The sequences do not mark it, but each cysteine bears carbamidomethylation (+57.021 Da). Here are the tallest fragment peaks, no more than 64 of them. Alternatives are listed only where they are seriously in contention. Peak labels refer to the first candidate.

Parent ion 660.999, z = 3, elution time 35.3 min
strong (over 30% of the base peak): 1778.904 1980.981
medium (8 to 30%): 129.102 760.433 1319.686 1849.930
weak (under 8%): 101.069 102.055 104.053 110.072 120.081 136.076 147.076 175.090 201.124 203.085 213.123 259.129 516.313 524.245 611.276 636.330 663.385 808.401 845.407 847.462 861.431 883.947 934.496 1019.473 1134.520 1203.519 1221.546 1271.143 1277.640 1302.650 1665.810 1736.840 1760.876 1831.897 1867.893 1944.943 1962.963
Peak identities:
mz,ion
516.313,y4
663.385,y5
760.433,y6
847.462,y7
934.496,y8
861.431,y15++
1778.904,y16
1849.930,y17
203.085,b2
524.245,b10++
1134.520,b11
1221.546,b12
611.276,b12++
1760.876,y16-H2O
1831.897,b17-H2O
175.090,a2
1980.981,precursor
102.055,imm. E
104.053,imm. M
120.081,imm. F
Leading candidate: MAGSSRKEAESSPFVERL (prob. 90%)
Chemical formula: C83H137N25O29S; Calculated monoisotopic mass: 1979.9735 Da; Matched intensity: 73%; Cleavages seen: 8 of 17; Neutral mass: 1979.975 Da

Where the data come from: The sample was prepared from Mus musculus. Recorded for this sample: extract: 80% acetonitrile supernatant, HLB solid phase extraction, reduced and alkylated peptides. Digestion: none; peptides measured without protease treatment. Acquisition instrument: Q Exactive.